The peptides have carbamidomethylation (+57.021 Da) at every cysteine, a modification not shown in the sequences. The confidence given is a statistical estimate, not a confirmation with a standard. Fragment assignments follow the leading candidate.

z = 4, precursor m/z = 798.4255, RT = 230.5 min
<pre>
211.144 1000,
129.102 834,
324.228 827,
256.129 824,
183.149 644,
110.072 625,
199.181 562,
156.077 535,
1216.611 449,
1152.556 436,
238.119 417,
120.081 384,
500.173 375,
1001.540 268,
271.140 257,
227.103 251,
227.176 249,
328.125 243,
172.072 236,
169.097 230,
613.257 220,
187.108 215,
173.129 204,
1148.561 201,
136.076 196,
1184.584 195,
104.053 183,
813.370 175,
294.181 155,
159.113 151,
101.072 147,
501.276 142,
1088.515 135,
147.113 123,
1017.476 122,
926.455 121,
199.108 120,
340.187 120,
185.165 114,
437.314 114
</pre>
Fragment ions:
mz,ion
324.228,LPL internal
256.129,b(3)-H2O
110.072,H immonium
156.077,y(1)
1152.556,y(11)
500.173,y(5)
328.125,y(3)
169.097,b(2)-H2O
613.257,y(6)
187.108,b(2)
136.076,Y immonium
1184.584,y(21)(2+)
813.370,y(8)
159.113,a(2)
926.455,y(9)
340.187,PEL internal
437.314,LPLL internal
Interpretation: VSSLPLLLPYWRDVAEAKPELSLLGDGDH (90%)
Modifications: none; Monoisotopic mass: 3189.6710 Da; Intensity explained: 44%; Taxon: Homo sapiens; Measured neutral mass: 3189.673 Da; Stretches of unproven order: V1-S2, S3-L8, P9-K18, P19-E20, S22-L23, G25-D26, G27-D28

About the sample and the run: The sample is from Homo sapiens. Sample conditions: material: peripheral blood mononuclear cells; treatment: inflammatory stimulation; extract: cytoplasmic protein fraction; method: Q Exactive, shotgun LC-MS/MS. Fragmentation was carried out by HCD.